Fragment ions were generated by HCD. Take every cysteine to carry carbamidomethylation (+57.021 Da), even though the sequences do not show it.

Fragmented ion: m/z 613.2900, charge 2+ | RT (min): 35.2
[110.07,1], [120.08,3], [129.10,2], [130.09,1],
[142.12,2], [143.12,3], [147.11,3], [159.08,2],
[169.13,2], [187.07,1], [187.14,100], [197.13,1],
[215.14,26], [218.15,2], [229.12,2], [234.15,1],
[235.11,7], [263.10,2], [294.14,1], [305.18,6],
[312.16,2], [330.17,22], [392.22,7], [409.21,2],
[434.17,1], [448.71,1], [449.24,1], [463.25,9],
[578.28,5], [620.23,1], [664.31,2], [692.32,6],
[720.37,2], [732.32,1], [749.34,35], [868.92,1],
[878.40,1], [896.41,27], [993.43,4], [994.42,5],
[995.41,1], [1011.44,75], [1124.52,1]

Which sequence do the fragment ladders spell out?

The precursor sits at m/z 613.2900 with charge 2+, so the neutral mass is 1224.565 Da.

The y ladder begins at 19.018 (water plus a proton) and is read from the C-terminus:
y1 147.11: +128.09 = K
y2 218.15: +71.04 = A
y3 305.18: +87.03 = S
y4 392.22: +87.04 = S
y5 463.25: +71.03 = A
y6 578.28: +115.03 = D
y7 692.32: +114.04 = N
y8 749.34: +57.02 = G
y9 896.41: +147.07 = F
y10 1011.44: +115.03 = D
y11 1124.52: +113.08 = L/I
Last y -> MH+ (whole peptide): 101.05 = T

The b series is read from the N-terminus and starts from a proton (1.007):
b2 215.14: +214.13 = a gap consistent with L/I + T
b3 330.17: +115.03 = D

The peptide in the match is TLDFGNDASSAK, at 1224.562 Da by calculation. These steps cannot tell L from I.

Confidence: 99%
Assignments:
y1	147.11
y2	218.15
y3	305.18
y4	392.22
y5	463.25
y6	578.28
y7	692.32
y8	749.34
y9	896.41
y9^2	448.71
y10	1011.44
y11	1124.52
b2	215.14
b3	330.17
y1-18	129.10
y1-17	130.09
y8-17	732.32
y9-18	878.40
y10-18	993.43
b2-18	197.13
b3-18	312.16
a2	187.14
internal AS	159.08
internal DA	187.07
internal LD	229.12
internal DF-28	235.11
internal DF	263.10
internal DFGN	434.17
imm F	120.08